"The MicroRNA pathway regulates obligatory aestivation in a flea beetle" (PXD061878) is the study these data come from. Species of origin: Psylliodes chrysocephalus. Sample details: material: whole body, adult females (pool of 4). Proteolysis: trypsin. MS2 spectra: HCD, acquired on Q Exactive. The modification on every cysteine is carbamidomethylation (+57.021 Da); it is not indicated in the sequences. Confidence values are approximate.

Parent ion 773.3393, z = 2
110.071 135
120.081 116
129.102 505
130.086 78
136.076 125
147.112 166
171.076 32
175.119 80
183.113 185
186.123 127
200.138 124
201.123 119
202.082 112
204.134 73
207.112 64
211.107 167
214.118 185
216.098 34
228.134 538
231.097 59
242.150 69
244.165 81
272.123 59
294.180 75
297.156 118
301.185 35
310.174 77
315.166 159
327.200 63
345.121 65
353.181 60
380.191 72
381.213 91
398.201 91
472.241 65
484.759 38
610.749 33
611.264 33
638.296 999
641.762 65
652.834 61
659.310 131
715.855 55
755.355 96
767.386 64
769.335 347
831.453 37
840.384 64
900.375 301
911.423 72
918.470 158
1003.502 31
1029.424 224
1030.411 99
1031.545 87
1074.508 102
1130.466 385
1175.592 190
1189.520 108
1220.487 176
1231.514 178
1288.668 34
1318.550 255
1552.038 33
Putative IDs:
1) LNSTTEMMPCSFK (99%)
Mods: only the fixed ones | Chemical formula: C64H104N16O22S3 | Monoisotopic mass: 1544.6673 Da | Intensity explained: 60% | Bond coverage: 10 of 12 | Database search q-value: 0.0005 | Measured neutral mass: 1544.664 Da | Order taken from the database: L1-N2, P9-C10
Peak assignments:
110.071 135 ?
120.081 116 Imm-F
129.102 505 y1-H2O+
130.086 78 y1-NH3+
136.076 125 ?
147.112 166 y1+
171.076 32 ?
175.119 80 ?
183.113 185 ?
186.123 127 ?
200.138 124 a2+
201.123 119 ?
202.082 112 internal NS
204.134 73 ?
207.112 64 ?
211.107 167 b2-NH3+
214.118 185 ?
216.098 34 ?
228.134 538 b2+
231.097 59 internal TE
242.150 69 ?
244.165 81 ?
272.123 59 ?
294.180 75 y2+
297.156 118 b3-H2O+
301.185 35 ?
310.174 77 ?
315.166 159 b3+
327.200 63 ?
345.121 65 internal PCS
353.181 60 ?
380.191 72 ?
381.213 91 y3+
398.201 91 b4-H2O+
472.241 65 ?
484.759 38 ?
610.749 33 ?
611.264 33 ?
638.296 999 y5+
641.762 65 ?
652.834 61 ?
659.310 131 ?
715.855 55 ?
755.355 96 ?
767.386 64 ?
769.335 347 y6+
831.453 37 ?
840.384 64 ?
900.375 301 y7+
911.423 72 ?
918.470 158 ?
1003.502 31 ?
1029.424 224 y8+
1030.411 99 ?
1031.545 87 ?
1074.508 102 ?
1130.466 385 y9+
1175.592 190 ?
1189.520 108 ?
1220.487 176 ?
1231.514 178 y10+
1288.668 34 ?
1318.550 255 y11+
1552.038 33 ?